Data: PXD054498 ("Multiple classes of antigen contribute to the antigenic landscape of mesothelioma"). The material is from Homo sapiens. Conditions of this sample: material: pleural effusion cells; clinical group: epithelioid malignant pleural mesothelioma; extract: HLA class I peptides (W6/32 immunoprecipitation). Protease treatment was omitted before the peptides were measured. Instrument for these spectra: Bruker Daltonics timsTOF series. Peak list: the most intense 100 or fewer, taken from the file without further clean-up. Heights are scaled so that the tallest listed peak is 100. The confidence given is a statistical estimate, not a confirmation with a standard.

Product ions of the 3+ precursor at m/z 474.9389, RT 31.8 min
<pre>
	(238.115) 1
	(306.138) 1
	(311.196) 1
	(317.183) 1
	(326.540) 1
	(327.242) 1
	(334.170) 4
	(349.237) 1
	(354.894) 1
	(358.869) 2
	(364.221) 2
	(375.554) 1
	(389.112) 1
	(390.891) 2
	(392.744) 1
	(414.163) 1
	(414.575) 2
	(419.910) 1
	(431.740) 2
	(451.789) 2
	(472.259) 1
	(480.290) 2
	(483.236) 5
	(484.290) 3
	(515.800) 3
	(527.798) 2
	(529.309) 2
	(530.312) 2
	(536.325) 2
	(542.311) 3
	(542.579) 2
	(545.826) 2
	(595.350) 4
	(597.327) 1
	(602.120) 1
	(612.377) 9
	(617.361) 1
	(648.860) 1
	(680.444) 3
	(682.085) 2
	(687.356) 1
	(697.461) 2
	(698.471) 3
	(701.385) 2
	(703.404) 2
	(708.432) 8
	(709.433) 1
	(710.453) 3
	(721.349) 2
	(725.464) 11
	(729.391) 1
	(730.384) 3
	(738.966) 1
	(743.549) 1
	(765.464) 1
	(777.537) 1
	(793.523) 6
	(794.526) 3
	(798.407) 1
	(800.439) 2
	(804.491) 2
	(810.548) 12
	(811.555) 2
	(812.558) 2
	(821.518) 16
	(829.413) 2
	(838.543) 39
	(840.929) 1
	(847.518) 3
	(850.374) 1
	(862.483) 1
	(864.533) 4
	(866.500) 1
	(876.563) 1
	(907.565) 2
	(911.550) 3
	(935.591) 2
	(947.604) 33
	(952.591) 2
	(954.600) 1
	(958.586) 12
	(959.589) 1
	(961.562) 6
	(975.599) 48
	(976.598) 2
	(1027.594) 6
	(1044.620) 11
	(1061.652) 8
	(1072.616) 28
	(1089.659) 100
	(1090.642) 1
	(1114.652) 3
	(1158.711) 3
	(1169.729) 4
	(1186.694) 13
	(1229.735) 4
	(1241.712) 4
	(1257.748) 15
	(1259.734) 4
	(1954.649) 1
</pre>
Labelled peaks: [(334.17, "y3 +PAF"), (612.38, "b5"), (725.46, "b6 +L"), (838.54, "b7 +L"), (975.60, "b8 +H"), (1089.66, "b9 +N"), (1186.69, "b10 +P"), (1257.75, "b11 +A"), (595.35, "b5-NH3"), (708.43, "b6-NH3"), (821.52, "b7-NH3"), (958.59, "b8-NH3"), (1072.62, "b9-NH3"), (536.33, "b9-H2O^2+"), (697.46, "a6"), (810.55, "a7"), (947.60, "a8"), (1061.65, "a9"), (1158.71, "a10"), (1229.74, "a11"), (484.29, "VRVE internal"), (709.43, "b6-NH3 13C"), (811.56, "a7 13C"), (812.56, "a7 13C2"), (959.59, "b8-NH3 13C"), (976.60, "b8 13C")]
Proposed peptide: KVRVELLHNPAF, probability 0.95
PTMs: none
Formula: C66H107N19O16
From protein: Complement C3 (C3, P01024)
Protein's organism: Homo sapiens
Neutral mass: 1421.795 Da